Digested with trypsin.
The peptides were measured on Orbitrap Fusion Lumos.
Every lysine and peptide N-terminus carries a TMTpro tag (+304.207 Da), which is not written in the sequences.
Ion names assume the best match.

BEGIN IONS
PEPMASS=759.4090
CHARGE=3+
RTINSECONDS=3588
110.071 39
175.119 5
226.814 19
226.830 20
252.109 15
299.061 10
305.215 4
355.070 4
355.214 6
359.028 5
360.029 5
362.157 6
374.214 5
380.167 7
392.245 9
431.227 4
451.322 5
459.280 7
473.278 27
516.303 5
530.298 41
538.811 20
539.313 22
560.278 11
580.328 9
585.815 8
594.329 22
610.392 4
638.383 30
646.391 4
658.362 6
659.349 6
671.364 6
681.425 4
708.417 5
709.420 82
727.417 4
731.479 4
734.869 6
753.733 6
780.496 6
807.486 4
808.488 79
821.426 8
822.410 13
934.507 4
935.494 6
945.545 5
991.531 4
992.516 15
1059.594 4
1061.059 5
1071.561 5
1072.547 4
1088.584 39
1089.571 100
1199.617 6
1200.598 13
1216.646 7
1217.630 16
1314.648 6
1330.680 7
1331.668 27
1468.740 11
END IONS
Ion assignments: 175.119 y1 | 374.214 y3 | 560.278 y5 | 659.349 y6 | 822.410 y7 | 935.494 y8 | 992.516 y9 | 1089.571 y10 | 1217.630 y11 | 1331.668 y12 | 1468.740 y13 | 734.869 y13(2+) | 392.245 b1 | 539.313 b2 | 638.383 b3 | 709.420 b4 | 808.488 b5 | 945.545 b6 | 473.278 b6(2+) | 1059.594 b7 | 530.298 b7(2+) | 594.329 b8(2+) | 671.364 b10(2+) | 1072.547 y10-NH3 | 1200.598 y11-NH3 | 1314.648 y12-NH3 | 585.815 b8-NH3(2+) | 610.392 a3 | 681.425 a4 | 780.496 a5 | 753.733 parent-NH3(3+) | 252.109 internal HN | 380.167 internal HNQ | 431.227 internal PGLY | 110.071 immonium H | 305.215 intact tag
What it could be:
1. SFVAVHNQPGLYVGQ[Deamidated]QAR (prob. 0.95)
Modifications: deamidation on Q15
Elemental formula: C96[13C]7H159N27[15N]2O29
Precursor mass error: +0.8 ppm
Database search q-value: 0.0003
Observed mass: 2275.205 Da